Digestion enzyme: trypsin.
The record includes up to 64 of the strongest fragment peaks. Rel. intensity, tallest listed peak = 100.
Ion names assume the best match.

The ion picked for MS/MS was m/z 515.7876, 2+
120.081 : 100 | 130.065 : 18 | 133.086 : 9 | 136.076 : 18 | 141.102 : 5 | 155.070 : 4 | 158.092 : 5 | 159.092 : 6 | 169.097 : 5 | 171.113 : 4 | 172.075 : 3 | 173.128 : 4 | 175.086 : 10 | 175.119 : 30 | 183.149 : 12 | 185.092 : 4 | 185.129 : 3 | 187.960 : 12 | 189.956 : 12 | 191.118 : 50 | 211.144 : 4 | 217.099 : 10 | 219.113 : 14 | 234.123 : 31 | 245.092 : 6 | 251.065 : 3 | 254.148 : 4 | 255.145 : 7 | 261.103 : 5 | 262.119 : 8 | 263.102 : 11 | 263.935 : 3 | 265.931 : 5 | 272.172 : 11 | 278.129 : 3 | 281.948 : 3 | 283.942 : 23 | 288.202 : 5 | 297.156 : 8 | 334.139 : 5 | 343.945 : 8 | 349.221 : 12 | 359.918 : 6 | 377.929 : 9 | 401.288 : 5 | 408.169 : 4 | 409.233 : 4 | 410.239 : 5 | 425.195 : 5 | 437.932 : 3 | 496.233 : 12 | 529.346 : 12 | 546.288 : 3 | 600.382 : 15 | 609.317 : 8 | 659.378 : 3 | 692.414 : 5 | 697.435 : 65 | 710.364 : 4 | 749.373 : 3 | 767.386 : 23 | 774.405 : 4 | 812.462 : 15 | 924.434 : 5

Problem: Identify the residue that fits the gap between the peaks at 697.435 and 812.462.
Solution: Peak-to-peak difference 115.027; matches aspartate (D), residue mass 115.027.

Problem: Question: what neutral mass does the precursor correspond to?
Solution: Neutral mass: 1029.561 Da; formula: (m/z − 1.00728) × 2.

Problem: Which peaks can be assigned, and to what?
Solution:
ion	m/z
imm F	120.081
y6	697.435
a2	191.118
y1	175.119
y5	600.382
y7	812.462
b2	219.113
y4	529.346
y6^2	349.221
FD internal	263.102
PAQ internal	297.156
y1-NH3	158.092
y2	288.202
b3	334.139
PAQI internal	410.239
y3	401.288
PA-CO internal	141.102
PA internal	169.097

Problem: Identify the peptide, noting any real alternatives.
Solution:
1) AFDPAQIIR, probability 0.99

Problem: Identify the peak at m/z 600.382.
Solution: m/z 600.382 corresponds to y5, i.e. the last 5 residues (AQIIR), charge 1+.

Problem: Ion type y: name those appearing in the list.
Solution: y1, y2, y3, y4, y5, y6 and y7.